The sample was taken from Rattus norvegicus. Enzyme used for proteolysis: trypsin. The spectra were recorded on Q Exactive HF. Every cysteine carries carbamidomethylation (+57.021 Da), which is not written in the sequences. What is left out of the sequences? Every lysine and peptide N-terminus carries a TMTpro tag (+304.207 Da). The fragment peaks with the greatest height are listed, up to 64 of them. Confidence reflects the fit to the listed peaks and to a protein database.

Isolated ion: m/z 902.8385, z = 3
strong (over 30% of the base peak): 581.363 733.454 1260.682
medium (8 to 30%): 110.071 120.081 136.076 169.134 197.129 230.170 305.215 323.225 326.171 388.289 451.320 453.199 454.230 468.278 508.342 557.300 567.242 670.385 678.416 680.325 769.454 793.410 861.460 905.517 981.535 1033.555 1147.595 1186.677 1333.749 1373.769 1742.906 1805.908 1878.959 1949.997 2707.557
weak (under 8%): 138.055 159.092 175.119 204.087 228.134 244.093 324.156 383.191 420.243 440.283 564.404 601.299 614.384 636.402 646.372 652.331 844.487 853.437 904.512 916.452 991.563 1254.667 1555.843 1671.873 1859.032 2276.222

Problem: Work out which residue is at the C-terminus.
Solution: Lysine, i.e. K.

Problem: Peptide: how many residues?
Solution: It has 18 residues.

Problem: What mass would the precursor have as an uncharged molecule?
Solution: (m/z − 1.00728) × 3 = 2705.494 Da.

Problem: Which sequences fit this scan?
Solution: YIPPEENLIFPVEQPQGK [firm, 99%]

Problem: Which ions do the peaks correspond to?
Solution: 120.081 = Imm-F; 136.076 = Imm-Y; 169.134 = internal PV-CO; 197.129 = internal PV; 228.134 = internal NL; 244.093 = internal EN; 305.215 = cleaved tag; 324.156 = internal PPE; 326.171 = internal PVE; 440.283 = a1; 451.320 = y1; 453.199 = internal PPEE; 454.230 = internal PVEQ; 468.278 = b1; 508.342 = y2; 567.242 = internal PPEEN; 581.363 = b2; 636.402 = y3; 678.416 = b3; 680.325 = internal PPEENL; 733.454 = y4; 844.487 = y5-NH3; 904.512 = b5; 1033.555 = b6; 1147.595 = b7; 1186.677 = y8; 1260.682 = b8; 1333.749 = y9; 1373.769 = b9

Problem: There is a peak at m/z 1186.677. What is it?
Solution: Assignment for m/z 1186.677: y8, i.e. the last 8 residues (PVEQPQGK), charge 1+.

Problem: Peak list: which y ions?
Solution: y1, y2, y3, y4, y8 and y9.